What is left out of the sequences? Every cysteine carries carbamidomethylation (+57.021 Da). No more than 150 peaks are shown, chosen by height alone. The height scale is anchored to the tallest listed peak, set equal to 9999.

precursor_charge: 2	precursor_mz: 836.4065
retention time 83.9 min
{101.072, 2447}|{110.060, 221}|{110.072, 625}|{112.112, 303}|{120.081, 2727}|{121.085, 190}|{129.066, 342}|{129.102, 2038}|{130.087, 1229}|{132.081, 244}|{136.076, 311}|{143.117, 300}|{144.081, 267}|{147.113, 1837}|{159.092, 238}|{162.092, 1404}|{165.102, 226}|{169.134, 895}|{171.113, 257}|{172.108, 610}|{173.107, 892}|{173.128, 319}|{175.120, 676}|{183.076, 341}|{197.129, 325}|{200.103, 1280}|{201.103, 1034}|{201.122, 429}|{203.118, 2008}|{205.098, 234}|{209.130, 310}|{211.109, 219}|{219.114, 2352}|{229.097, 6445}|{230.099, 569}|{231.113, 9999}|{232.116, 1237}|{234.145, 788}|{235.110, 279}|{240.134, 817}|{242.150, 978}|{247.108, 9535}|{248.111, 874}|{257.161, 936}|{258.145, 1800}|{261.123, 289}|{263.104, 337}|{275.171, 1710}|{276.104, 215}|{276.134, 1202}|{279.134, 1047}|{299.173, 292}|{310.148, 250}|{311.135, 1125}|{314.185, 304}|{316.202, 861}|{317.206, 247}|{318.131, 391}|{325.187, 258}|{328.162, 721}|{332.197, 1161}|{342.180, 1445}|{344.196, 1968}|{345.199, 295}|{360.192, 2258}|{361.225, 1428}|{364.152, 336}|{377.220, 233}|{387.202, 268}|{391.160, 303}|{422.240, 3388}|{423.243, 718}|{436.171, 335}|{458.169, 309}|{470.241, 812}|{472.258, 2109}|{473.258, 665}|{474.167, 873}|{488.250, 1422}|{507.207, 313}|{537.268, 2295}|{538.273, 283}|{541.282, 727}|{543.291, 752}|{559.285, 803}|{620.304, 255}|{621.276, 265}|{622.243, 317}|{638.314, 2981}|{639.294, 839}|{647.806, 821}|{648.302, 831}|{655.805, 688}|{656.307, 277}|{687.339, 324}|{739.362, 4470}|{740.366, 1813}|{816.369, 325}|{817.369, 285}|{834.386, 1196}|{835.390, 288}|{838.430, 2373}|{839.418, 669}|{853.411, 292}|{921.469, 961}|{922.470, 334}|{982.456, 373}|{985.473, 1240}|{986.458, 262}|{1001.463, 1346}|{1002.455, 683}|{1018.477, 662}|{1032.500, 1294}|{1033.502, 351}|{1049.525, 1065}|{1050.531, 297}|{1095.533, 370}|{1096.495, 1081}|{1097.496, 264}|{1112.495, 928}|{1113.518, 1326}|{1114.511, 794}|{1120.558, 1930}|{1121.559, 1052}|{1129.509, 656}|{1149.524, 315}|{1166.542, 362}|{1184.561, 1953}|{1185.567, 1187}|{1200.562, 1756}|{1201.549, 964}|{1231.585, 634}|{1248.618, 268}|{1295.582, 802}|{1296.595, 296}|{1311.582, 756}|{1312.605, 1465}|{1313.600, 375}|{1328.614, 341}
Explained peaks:
y1 +K 147.113
y2 +Q 275.171
y3 +F 422.240
y4 +D 537.268
y5 +T 638.314
y6 +T 739.362
y7 +V 838.430
y8 +M[+15.9949] 985.473
y9 +Q 1113.518
y10 +A 1184.561
b2 +[+42.0106]-FG 247.108
b3 +I 360.192
b4 +Q 488.250
b5 +A 559.285
b6 +Q 687.339
b7 +M[+15.9949] 834.386
y1-H2O 129.102
y1-NH3 130.087
y2-H2O 257.161
y2-NH3 258.145
y5-H2O 620.304
y8-CH4SO 921.469
y9-CH4SO 1049.525
y9-NH3 1096.495
y10-CH4SO 1120.558
y10-H2O 1166.542
y11-CH4SO 1248.618
y11-NH3 1295.582
y11-H2O 2+ 647.806
y11-NH3 2+ 648.302
b2-H2O 229.097
b3-H2O 342.180
b4-H2O 470.241
b5-H2O 541.282
b7-H2O 816.369
a1 162.092
a2 219.114
a3 332.197
internal GI-CO 143.117
internal GI 171.113
internal QA-CO 172.108
internal VT-CO 173.128
internal QA 200.103
internal VT 201.122
internal DF-CO 235.110
internal IQ 242.150
internal DF 263.104
internal FQ 276.134
internal GIQ 299.173
internal TTD 318.131
internal QAQ 328.162
internal TDF 364.152
internal DFQ 391.160
immonium Q 101.072
immonium F 120.081
immonium F iso1 121.085
b2-H2O iso1 230.099
b2 iso1 248.111
y3 iso1 423.243
y4 iso1 538.273
y6 iso1 740.366
b7-H2O iso1 817.369
b7 iso1 835.390
y8-CH4SO iso1 922.470
y9-CH4SO iso1 1050.531
y9-NH3 iso1 1097.496
y10-CH4SO iso1 1121.559
y10 iso1 1185.567
y11-NH3 iso1 1296.595
Interpretation: [+42.0106]-FGIQAQM[+15.9949]VTTDFQK, 70%; alternatively anything else, 30%

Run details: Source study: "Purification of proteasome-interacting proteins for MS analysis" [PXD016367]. Material from Homo sapiens was analysed. Conditions of this sample: strain: HCT116; material: cells; genotype: PSMD6-EGFP-3xFLAG knock-in (homozygous); treatment: formaldehyde cross-linking 0.2%; extract: anti-FLAG pull-down, FLAG peptide elution. Protein cleavage by trypsin. Setup: Q Exactive, HCD.